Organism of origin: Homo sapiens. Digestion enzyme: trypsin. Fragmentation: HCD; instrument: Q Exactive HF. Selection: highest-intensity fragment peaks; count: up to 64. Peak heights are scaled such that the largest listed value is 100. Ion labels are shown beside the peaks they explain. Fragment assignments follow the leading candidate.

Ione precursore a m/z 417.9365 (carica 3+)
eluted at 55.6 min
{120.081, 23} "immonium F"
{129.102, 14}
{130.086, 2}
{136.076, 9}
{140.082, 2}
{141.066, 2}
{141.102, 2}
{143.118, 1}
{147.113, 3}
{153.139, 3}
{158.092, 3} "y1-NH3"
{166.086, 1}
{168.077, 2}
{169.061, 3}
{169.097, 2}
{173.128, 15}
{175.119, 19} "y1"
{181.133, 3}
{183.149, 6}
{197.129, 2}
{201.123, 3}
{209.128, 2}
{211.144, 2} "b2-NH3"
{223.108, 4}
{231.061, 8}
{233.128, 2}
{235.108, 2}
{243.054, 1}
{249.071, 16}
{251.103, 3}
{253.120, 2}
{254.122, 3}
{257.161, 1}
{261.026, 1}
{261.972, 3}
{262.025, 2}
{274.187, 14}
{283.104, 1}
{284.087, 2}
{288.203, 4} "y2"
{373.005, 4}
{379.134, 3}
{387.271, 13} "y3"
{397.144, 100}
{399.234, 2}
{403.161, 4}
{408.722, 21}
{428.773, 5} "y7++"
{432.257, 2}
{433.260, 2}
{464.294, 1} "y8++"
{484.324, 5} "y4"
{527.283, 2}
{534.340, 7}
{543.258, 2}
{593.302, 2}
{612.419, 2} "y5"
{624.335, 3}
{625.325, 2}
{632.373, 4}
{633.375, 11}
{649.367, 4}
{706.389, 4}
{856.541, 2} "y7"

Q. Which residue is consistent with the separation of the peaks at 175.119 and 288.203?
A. Spacing 113.084 -> leucine or isoleucine (L/I), residue mass 113.084.

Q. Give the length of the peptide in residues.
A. It has 11 residues.

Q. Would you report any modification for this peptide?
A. The answer is no.

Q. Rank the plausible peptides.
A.
1. KVPAPFKPVIR, near certain